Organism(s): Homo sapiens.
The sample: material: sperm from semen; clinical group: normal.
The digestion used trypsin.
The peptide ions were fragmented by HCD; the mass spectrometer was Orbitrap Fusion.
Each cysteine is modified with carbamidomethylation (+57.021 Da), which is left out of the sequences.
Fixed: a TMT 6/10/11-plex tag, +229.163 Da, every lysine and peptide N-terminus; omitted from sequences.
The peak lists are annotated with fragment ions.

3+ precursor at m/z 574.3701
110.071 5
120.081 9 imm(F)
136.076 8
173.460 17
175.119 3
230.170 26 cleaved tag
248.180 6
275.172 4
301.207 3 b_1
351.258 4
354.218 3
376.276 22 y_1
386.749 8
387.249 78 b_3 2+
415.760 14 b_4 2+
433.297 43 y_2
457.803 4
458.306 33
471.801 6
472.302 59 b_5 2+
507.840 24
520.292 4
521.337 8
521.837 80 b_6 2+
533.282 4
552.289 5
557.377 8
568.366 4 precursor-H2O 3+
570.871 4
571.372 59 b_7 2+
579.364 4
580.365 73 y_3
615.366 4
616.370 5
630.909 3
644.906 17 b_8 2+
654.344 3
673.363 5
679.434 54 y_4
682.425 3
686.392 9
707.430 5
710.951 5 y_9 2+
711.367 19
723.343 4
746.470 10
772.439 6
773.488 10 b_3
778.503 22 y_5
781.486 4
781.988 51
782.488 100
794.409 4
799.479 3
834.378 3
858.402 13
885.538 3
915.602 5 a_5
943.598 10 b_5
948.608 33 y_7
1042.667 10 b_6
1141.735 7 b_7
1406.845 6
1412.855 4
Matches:
1. AKDGLVVFGK, 99%
Formula: C72[13C]12H140N15[15N]3O19
Theoretical neutral mass: 1720.0856 Da
Mass error: +1.7 ppm
Matched intensity: 60%
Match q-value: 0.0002
Protein match: Secernin-1 (SCRN1, Q12765)
Position in protein: 17-26
Neutral mass: 1720.088 Da